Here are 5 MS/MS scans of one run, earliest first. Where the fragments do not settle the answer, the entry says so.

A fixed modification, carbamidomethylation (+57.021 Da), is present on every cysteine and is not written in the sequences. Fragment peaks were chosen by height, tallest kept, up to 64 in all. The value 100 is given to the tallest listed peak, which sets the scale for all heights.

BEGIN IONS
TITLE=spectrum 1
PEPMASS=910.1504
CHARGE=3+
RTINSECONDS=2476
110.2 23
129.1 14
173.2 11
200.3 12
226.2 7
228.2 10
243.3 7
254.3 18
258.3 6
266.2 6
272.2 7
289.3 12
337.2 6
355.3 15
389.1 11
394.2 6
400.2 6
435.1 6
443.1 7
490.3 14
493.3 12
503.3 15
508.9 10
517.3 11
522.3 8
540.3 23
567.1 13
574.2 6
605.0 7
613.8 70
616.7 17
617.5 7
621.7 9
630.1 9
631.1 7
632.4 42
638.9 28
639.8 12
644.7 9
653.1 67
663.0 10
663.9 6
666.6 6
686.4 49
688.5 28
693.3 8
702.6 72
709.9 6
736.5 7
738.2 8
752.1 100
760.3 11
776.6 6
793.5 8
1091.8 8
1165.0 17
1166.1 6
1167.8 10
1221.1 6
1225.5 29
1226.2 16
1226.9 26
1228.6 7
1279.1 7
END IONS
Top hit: ATVQGAQHVFQHVVPQEGKPVTNQK as its M+1 isotope
Reliability: 0.90
Intensity explained: 59%
Fragment assignments: imm(H) (110.2), y1-H2O (129.1), b2 (173.2), b3-H2O (254.3), y2-NH3 (258.3), b3 (272.2), y3 (389.1), b4 (400.2), y4 (490.3), y11++ or b17-H2O+++ (613.8), b18+++ (638.9), b12++ (653.1), y12++ (663.0), y6 (686.4), b13-H2O++ (693.3), b13++ (702.6), b14++ (752.1), b8 (793.5), y21++ (1165.0), b11 (1167.8), y11 (1225.5), b23++ (1226.9), y22++ (1228.6)

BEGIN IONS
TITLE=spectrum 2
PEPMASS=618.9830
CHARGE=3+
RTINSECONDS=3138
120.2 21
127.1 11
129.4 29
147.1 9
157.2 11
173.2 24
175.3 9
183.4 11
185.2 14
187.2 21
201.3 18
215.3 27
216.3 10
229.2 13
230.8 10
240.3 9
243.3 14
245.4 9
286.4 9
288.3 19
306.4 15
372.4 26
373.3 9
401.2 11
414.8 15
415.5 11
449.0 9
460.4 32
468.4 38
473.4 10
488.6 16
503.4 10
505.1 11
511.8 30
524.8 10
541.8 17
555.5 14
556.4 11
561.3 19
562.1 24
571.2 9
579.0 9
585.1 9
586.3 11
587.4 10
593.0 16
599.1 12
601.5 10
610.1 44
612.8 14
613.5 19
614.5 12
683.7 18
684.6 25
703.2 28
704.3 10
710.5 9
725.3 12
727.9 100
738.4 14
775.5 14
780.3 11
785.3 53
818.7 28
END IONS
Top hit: GDLDSGLDHLKPSFPQ(+0.98)K
Reliability: 0.90
Intensity explained: 22%
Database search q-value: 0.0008
Fragment assignments: imm(F) (120.2), y1 (147.1), b4 (401.2), y8++ (473.4), y9++ (541.8), y12++ (684.6), y13++ (727.9), y14++ (785.3)

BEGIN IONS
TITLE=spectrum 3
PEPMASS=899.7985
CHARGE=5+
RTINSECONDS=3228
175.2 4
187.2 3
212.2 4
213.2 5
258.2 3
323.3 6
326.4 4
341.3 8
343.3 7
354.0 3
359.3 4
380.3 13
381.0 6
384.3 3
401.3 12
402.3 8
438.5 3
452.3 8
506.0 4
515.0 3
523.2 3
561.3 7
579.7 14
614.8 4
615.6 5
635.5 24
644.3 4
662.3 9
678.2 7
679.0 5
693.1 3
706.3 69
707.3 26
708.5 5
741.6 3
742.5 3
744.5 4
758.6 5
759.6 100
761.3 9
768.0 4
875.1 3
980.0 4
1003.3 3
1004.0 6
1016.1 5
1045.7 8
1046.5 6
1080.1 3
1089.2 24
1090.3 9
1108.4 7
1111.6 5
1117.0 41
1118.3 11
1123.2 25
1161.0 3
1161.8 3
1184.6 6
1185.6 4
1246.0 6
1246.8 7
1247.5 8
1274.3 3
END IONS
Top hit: RADYEAPPQEAGVQCSCQHHAVWEEAQETLAADPTCPER as its M+1 isotope
Reliability: 0.80
Fragment assignments: y1 (175.2), b3 (343.3), y6++ (380.3), y3-NH3 (384.3), y3 (401.3), y4 (561.3), b10++ (579.7), b5 (635.5), y5-H2O (644.3), y5 (662.3), b13++ (693.1), b6 (706.3), b6 M+1 (707.3), y6-NH3 (742.5), y6 (759.6), b28+++ (1089.2), y10-H2O (1111.6), b20++ (1161.8), b22++ (1246.8)

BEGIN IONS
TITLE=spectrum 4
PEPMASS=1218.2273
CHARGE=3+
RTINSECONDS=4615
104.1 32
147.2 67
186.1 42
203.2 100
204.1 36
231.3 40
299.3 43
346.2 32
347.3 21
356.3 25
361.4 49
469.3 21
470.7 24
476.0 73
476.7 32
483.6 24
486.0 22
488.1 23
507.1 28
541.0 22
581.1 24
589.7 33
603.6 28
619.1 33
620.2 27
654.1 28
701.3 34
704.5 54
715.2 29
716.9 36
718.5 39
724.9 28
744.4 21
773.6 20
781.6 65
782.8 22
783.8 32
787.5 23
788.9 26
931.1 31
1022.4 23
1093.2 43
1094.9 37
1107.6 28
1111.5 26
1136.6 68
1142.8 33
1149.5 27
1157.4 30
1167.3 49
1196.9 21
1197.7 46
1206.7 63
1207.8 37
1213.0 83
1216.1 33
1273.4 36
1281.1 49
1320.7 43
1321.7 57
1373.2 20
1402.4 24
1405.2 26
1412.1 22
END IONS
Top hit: MVDEDQDEEEEKDSILGQLQNLQNM(+15.99)DLDTIK as its M+1 isotope
Reliability: 0.85
Intensity explained: 31%
Fragment assignments: imm(M) (104.1), y1 (147.2), a2 (203.2), b2 (231.3), b3 (346.2), y3 (361.4), y8++ (483.6), y6 (704.5), b6 (718.5), y12++ (724.9), y13++ (781.6), y10 (1206.7), y10 M+1 (1207.8), y22++ (1281.1), y11 (1320.7)

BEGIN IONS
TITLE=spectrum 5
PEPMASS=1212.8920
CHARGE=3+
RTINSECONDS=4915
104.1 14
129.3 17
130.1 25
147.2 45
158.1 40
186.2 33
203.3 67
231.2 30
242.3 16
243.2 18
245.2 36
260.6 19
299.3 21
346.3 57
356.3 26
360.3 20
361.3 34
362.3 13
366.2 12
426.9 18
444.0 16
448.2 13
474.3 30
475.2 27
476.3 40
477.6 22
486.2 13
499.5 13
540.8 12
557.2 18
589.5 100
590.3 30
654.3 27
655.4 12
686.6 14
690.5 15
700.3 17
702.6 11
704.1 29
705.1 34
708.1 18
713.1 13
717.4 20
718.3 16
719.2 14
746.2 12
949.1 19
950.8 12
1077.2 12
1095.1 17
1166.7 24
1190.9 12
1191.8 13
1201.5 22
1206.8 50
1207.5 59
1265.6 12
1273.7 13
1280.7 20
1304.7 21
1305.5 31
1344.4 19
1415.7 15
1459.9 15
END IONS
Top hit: MVDEDQDEEEEKDSILGQLQNLQNMDLDTIK as its M+1 isotope
Reliability: 0.35
Competing matches: MVDEDQDEEEEKDSILGQLQN(+0.98)LQNMDLDTIK, 0.20; MVDEDQDEEEEKDSILGQ(+0.98)LQNLQNMDLDTIK, 0.15; MVDEDQDEEEEKDSILGQLQ(+0.98)NLQNMDLDTIK, 0.10
Fragment assignments, taking the likeliest candidate: imm(M) (104.1), y1 (147.2), a2 (203.3), b2 (231.2), y2-H2O (242.3), y2-NH3 (243.2), b3 (346.3), y3 (361.3), y4 (476.3), y5 (589.5), b6-H2O (700.3), b20++ (1166.7), precursor-H2O+++ (1206.8), y11 (1304.7), b23++ (1344.4), y12-NH3 (1415.7), y25++ (1459.9)

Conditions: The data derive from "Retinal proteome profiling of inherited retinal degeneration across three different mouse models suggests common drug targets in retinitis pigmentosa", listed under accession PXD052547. The sample under study is from Mus musculus. The study profiles the retinal proteome of three inherited retinal degeneration mouse models (rd10, RhoP23H/WT and Rpe65 knockout) against age- and sex-matched wild-type mice to find shared disease pathways and drug targets in retinitis pigmentosa. Cohorts were raised at two institutions and measured in three facilities with data-dependent or data-independent acquisition. The runs here are P23H heterozygous retinas from one data-dependent acquisition cohort. Sample details: material: retina; genotype: RhoP23H/WT heterozygous; health: retinitis pigmentosa model (autosomal dominant). Proteolytic enzyme: trypsin. Run on Orbitrap Fusion Lumos, fragmented with HCD. Fragment tolerance: 0.5 m/z.